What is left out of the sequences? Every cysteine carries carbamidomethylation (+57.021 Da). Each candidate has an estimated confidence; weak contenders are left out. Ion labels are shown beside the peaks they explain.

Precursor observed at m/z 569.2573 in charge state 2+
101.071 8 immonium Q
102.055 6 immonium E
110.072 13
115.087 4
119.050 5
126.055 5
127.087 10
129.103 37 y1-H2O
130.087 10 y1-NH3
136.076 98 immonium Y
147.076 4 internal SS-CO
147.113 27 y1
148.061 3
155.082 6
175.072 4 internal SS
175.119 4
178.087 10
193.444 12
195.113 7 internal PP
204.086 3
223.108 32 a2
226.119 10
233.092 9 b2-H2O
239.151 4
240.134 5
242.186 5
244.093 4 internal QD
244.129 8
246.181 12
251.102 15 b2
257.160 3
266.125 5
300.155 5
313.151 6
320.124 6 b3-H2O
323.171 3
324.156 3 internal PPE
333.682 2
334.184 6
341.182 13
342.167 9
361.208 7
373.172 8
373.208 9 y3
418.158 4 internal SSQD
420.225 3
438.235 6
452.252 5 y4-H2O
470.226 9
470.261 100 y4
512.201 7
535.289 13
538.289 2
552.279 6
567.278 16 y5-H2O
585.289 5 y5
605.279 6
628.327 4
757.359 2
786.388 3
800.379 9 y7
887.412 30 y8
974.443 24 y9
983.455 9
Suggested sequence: YSSSQDPPEK (very strong, 99%)
Elemental formula: C48H72N12O20; Calculated monoisotopic mass: 1136.4986 Da; Mass error: +1.3 ppm; Share of listed intensity explained: 65%; Backbone bonds with an ion: 7 of 9; Protein's organism: Homo sapiens; Residues whose order the peaks leave open: S4-Q5, P8-E9

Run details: Sample species: Homo sapiens. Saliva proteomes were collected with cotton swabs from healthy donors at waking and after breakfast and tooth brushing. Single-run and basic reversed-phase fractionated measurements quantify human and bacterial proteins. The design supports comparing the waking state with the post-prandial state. Experimental condition: material: saliva; clinical group: healthy; fraction: 8. Precursors were fragmented using HCD.